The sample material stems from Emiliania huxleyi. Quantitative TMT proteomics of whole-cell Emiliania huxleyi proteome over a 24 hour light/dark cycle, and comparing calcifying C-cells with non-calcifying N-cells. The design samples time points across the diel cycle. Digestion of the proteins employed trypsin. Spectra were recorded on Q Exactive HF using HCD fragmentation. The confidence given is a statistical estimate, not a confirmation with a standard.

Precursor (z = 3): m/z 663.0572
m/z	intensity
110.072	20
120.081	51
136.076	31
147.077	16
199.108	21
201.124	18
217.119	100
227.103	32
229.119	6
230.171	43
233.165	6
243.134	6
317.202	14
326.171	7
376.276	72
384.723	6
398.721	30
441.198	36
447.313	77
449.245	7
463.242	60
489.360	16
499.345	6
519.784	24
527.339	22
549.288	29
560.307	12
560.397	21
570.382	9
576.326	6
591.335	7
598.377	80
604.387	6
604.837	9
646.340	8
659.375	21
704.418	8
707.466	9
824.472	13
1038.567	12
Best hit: [TMT6plex]-SPLAPEVDLEFLAK[TMT6plex] (secure)
Calculated mass: 1986.1443 Da | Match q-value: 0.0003 | Neutral mass: 1986.150 Da
Fragment assignments:
- b4, 598.377
- y2, 447.313
- y1, 376.276
- F immonium, 120.081
- intact tag, 230.171
- internal PEVD, 441.198
- b3, 527.339
- y3, 560.397
- b1, 317.202
- b6, 824.472
- b8, 1038.567
- y4, 707.466
- a4, 570.382
- internal PEV, 326.171
- a3, 499.345